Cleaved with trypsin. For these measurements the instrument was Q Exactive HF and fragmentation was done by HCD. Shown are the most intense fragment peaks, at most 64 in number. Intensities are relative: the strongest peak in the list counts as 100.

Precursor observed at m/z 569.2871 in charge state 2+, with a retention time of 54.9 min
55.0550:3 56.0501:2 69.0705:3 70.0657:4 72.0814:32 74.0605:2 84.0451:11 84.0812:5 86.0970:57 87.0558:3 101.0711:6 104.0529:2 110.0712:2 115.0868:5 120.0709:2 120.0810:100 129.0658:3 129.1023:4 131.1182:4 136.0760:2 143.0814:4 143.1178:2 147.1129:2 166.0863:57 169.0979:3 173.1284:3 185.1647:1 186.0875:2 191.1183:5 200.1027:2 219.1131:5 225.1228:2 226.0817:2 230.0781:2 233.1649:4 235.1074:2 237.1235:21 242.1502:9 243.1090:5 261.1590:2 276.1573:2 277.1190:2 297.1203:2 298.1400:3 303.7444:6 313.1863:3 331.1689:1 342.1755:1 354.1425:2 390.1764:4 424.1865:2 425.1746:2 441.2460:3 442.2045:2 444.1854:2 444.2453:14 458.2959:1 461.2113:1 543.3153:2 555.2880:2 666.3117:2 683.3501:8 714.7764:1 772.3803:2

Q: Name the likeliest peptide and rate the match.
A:
#1 LQAQNQFAAF | very strong

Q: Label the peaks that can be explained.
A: 84.0451 (imm. Q-NH3), 86.0970 (imm. L/I), 87.0558 (imm. N), 101.0711 (imm. Q), 115.0868 (int(AA-CO)), 120.0810 (imm. F), 143.0814 (int(AA)), 166.0863 (y1), 200.1027 (int(QA)), 219.1131 (y2-H2O), 225.1228 (b2-NH3), 237.1235 (y2), 242.1502 (b2), 243.1090 (int(QN)), 313.1863 (b3), 390.1764 (int(NQF)), 441.2460 (b4), 442.2045 (int(QAQN)), 461.2113 (int(NQFA)), 555.2880 (b5), 683.3501 (b6)

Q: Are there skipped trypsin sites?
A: No missed cleavages.

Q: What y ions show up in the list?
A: y1 and y2.

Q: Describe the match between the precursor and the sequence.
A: -1.6 ppm, based on a calculated m/z of 569.2880.

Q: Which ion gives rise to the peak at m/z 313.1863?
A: m/z 313.1863 is b3: the first 3 residues (LQA), charge 1+.